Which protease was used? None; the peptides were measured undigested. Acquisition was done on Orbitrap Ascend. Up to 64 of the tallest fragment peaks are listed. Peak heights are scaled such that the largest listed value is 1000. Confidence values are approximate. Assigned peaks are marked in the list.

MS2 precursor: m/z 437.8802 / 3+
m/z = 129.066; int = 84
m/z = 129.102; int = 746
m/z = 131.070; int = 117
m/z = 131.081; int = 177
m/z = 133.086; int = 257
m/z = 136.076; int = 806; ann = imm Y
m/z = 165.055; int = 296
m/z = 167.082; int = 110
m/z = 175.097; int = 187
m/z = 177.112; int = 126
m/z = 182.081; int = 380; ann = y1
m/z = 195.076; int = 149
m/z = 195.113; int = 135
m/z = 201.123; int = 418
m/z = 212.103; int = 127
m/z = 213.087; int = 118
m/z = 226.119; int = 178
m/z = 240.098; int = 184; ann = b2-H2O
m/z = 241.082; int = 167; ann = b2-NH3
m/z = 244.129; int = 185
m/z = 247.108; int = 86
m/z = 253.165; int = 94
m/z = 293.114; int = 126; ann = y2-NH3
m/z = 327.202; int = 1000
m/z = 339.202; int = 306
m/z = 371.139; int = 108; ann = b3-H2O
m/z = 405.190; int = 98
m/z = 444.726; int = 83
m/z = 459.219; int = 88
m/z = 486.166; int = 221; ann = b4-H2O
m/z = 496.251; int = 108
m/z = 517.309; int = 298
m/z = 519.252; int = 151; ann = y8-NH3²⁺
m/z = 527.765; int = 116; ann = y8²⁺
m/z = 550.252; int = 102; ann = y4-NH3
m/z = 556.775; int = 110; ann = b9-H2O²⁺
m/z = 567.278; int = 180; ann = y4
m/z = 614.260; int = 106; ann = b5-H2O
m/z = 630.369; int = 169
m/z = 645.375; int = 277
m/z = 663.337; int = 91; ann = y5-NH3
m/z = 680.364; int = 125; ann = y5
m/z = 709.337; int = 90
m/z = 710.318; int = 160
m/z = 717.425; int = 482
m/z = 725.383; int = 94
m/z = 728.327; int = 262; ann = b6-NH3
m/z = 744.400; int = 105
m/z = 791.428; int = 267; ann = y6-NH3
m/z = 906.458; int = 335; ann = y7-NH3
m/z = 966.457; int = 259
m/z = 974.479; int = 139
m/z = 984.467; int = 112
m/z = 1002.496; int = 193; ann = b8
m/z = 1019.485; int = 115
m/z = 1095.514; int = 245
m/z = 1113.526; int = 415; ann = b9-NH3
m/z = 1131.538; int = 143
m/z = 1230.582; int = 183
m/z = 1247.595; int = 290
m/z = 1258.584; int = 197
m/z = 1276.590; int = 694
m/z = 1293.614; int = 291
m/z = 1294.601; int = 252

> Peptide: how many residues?
10 amino acid residues.

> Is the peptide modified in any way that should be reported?
No.

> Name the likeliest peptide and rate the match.
QEMDKLKEQY (very high, 99%)

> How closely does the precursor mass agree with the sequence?
The mass error is +0.9 ppm, as the calculated m/z is 437.8798.

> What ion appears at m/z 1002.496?
The ion b8 accounts for m/z 1002.496: the first 8 residues (QEMDKLKE), charge 1+.

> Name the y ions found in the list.
y1, y4, y5 and y8.

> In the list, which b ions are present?
b8.